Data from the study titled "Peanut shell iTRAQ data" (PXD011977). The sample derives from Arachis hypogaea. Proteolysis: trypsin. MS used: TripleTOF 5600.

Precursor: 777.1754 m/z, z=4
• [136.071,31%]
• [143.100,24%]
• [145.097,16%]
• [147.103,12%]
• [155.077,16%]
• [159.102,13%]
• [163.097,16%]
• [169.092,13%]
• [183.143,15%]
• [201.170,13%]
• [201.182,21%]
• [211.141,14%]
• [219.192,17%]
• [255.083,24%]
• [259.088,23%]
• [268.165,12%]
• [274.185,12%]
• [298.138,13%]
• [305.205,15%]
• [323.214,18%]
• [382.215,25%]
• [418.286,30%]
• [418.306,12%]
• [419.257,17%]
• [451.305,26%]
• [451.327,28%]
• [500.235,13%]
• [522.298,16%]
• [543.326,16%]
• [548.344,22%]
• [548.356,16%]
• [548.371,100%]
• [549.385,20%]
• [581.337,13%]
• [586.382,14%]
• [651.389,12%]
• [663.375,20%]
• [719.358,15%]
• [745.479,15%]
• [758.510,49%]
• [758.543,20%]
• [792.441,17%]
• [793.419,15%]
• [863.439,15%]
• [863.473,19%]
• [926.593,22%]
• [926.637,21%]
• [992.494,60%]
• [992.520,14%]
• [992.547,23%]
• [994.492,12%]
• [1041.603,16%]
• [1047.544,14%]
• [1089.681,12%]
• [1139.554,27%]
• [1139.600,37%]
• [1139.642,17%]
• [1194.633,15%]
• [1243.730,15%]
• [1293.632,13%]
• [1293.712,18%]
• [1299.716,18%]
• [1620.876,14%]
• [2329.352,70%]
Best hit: (itraq8)-NMLEAEFPGINVVLANYPAPLPK(itraq8)
ID confidence: 99%
Calculated monoisotopic mass: 3104.7194 Da | Intensity explained: 29% | Cleavages seen: 11 of 22 | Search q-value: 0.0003 | Order not shown by the fragments: M2-L3, E4-A5, P8-G9, I10-N16, P18-A19, P20-L21
Ions assigned: 268.165 internal PGI, 419.257 b1, 451.327 y1, 522.298 a2, 548.371 y2, 663.375 b3, 758.510 y4, 863.473 b5, 926.593 y6, 992.494 b6, 1089.681 y7, 1139.554 b7, 1293.632 b9